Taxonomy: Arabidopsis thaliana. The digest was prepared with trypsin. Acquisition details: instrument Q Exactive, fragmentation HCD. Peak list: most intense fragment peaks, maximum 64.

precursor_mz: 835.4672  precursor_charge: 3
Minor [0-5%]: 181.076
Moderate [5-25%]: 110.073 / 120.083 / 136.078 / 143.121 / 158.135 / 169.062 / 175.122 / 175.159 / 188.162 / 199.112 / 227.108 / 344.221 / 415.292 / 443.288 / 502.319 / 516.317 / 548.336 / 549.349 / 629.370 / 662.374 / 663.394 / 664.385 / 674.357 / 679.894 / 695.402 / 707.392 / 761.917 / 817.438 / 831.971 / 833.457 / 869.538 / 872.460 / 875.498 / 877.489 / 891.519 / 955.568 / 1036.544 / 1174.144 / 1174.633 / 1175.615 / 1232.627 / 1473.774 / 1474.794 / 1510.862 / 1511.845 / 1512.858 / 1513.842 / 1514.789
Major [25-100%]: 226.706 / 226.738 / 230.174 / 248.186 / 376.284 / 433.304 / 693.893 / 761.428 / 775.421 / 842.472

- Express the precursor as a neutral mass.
  The calculation (m/z − 1.00728) × 3 returns 2503.380 Da.

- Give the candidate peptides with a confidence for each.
    (+229.16)-NVC(+57.02)AK(+229.16)PEEYIFFDGK(+229.16) (confidence 0.99)

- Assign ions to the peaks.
  immonium F: 120.083
immonium Y: 136.078
cleaved tag: 230.174
b1+: 344.221
y1+: 376.284
a2+: 415.292
y2+: 433.304
b2+: 443.288
b5++: 516.317
y3+: 548.336
b7++: 629.370
b4+: 674.357
b8++: 693.893
y4+: 695.402
b9++: 775.421
b10++: 831.971
y5+: 842.472
y6+: 955.568
b13++: 1036.544
y10+: 1473.774
y10+ isotope: 1474.794

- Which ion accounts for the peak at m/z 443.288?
  For m/z 443.288, the assignment is b2+: the first 2 residues (NV), charge 1+.

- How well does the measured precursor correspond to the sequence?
  Compared with the calculated m/z (835.4536), the error amounts to +16.3 ppm.

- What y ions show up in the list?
  y1, y2, y3, y4, y5, y6 and y10.

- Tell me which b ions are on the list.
  b1, b2, b4, b5, b7, b8, b9, b10 and b13.